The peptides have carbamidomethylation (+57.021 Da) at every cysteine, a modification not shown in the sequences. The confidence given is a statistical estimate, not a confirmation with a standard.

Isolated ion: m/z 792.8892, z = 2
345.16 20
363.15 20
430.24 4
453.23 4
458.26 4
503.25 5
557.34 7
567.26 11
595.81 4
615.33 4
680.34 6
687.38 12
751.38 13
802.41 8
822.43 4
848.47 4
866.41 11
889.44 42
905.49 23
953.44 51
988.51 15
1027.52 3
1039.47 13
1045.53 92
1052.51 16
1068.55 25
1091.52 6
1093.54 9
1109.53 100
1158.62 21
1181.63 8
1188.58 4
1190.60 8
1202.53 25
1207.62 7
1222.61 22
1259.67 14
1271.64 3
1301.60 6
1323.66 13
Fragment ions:
567.26 → y5
680.34 → y6 +I
751.38 → y7 +A
866.41 → y8 +D
953.44 → y9 +S
1052.51 → y10 +V
1109.53 → y11 +G
1222.61 → y12 +I
1323.66 → y13 +T
687.38 → y7-CH4SO
802.41 → y8-CH4SO
889.44 → y9-CH4SO
988.51 → y10-CH4SO
1045.53 → y11-CH4SO
1091.52 → y11-H2O
1158.62 → y12-CH4SO
1259.67 → y13-CH4SO
345.16 → b3-H2O
Candidate sequences:
#1 FNTIGVSDAISM[+15.9949]GTR: 0.99
Mods: oxidation on M12
Chemical formula: C66H109N19O24S
Mass error: +1.6 ppm
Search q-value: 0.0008
Measured neutral mass: 1583.764 Da
Probable co-eluting peptide: AGEM[+15.9949]LYGYQPLATR (2+), giving y5 557.34, y7 848.47, y8 905.49, y9 1068.55, y10 1181.63

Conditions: This one is from Arabidopsis thaliana. Conditions of this sample: strain: Col-0; time: 2.5 weeks growth; medium: soil, 16 hour photoperiod. The proteins were cleaved with trypsin. MS used: Q Exactive.